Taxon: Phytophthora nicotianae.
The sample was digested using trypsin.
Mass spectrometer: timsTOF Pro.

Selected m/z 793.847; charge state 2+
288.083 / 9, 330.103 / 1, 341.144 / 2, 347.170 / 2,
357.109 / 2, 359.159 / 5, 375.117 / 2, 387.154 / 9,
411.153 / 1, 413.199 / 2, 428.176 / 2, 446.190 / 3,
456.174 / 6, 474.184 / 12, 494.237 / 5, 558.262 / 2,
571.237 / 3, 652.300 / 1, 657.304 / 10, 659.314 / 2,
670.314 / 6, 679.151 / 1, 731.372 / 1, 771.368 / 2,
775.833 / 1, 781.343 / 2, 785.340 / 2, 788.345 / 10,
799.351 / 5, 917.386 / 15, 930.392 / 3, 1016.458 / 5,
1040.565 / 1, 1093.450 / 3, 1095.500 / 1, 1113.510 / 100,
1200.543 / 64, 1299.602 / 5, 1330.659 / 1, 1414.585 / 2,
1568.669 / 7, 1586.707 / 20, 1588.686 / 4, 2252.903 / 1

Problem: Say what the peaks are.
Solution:
347.17,y3 +GDR
494.24,y4 +F
657.30,y5 +Y
788.35,y6 +M
917.39,y7 +E
1016.46,y8 +V
1113.51,y9 +P
1200.54,y10 +S
1299.60,y11 +V
288.08,b3 +DGD
387.15,b4 +V
474.18,b5 +S
571.24,b6 +P
670.31,b7 +V
799.35,b8 +E
930.39,b9 +M
1093.45,b10 +Y
1095.50,y9-H2O
456.17,b5-H2O
652.30,b7-H2O
781.34,b8-H2O
359.16,a4
446.19,a5
785.34,prec-NH3²⁺

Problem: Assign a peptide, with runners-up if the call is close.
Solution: DGDVSPVEMYFGDR (99%)